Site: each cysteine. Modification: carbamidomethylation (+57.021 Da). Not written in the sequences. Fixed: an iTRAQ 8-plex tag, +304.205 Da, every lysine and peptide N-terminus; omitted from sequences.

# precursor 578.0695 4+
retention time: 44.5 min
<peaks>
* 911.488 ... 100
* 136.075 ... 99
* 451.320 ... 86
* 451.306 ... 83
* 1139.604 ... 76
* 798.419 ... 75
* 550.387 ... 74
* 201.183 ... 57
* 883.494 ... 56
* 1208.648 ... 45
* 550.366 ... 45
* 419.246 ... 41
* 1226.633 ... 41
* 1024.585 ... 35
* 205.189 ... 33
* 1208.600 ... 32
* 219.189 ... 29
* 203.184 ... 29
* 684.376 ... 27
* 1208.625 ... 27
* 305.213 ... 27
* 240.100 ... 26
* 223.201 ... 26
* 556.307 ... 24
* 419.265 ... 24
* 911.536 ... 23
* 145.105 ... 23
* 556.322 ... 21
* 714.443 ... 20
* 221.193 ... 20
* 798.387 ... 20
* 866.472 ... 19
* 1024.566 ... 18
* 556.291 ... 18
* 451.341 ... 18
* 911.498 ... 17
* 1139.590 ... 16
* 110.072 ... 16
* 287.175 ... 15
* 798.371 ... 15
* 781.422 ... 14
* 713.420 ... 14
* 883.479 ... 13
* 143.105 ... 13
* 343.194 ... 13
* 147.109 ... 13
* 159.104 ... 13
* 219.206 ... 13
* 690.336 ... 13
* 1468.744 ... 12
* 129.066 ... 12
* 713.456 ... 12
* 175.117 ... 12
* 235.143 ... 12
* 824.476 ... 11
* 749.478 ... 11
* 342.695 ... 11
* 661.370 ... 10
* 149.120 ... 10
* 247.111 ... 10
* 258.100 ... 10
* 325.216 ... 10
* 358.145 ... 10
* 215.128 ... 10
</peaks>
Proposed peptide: NHQNLLDSLEQYVK
Confidence: confident, 99%
Mods: only the fixed ones; Molecular formula: C88[13C]14H165N27[15N]2O31; Error: -6.4 ppm; Share of listed intensity explained: 38%; Precursor neutral mass: 2308.249 Da; Stretches of unproven order: N1-H2, L9-E10
Peak assignments:
- 136.075: imm. Y
- 451.320: y_1
- 1139.604: b_7
- 798.419: b_4
- 550.387: y_2
- 1226.633: b_8
- 1024.585: b_6
- 684.376: b_3
- 1208.625: b_8-H2O
- 305.213: cleaved tag
- 556.322: b_2
- 911.498: b_5
- 110.072: imm. H
- 1468.744: b_10
- 713.456: y_3
- 824.476: y_4-NH3
- 342.695: b_3²⁺
- 661.370: b_9-H2O²⁺

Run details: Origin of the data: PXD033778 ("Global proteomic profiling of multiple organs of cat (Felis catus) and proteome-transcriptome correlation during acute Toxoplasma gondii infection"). The sample under study is from Felis catus. Conditions of this sample: time: 7 days post-infection. The sample was digested using trypsin. The mass spectrometer was TripleTOF 5600.